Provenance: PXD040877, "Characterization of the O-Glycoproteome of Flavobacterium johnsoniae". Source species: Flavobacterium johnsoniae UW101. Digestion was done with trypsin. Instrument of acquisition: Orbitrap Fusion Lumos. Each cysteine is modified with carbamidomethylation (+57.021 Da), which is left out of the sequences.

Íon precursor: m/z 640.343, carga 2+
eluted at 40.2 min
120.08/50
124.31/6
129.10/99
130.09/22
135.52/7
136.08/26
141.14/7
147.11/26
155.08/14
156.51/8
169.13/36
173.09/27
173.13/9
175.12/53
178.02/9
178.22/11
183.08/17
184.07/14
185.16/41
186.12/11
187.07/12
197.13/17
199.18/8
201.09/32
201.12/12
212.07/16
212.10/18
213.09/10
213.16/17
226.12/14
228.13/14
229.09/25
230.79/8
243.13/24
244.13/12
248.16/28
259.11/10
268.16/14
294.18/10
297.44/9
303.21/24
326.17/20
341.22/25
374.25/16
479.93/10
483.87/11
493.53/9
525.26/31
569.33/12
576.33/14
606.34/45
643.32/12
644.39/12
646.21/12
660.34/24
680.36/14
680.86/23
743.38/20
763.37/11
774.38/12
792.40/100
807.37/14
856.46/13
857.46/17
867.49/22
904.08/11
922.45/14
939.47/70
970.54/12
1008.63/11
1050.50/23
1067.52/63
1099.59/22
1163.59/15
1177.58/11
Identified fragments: 175.12: y1 | 606.34: y5 | 792.40: y7 | 939.47: y8 | 1067.52: y9 | 213.16: b2 | 341.22: b3 | 1050.50: y9-NH3 | 525.26: y9-H2O^2 | 185.16: a2 | 120.08: F immonium
Rank 1: IVQFGEGNFLR (confidence 98%)
Cleavages seen: 5 of 10
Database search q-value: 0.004
Protein: Tagaturonate reductase (Fjoh_4259, A5FC00)
Residues: 19-29
Precursor neutral mass: 1278.671 Da
Stretches of unproven order: I1-V2, G5-E6, G7-L10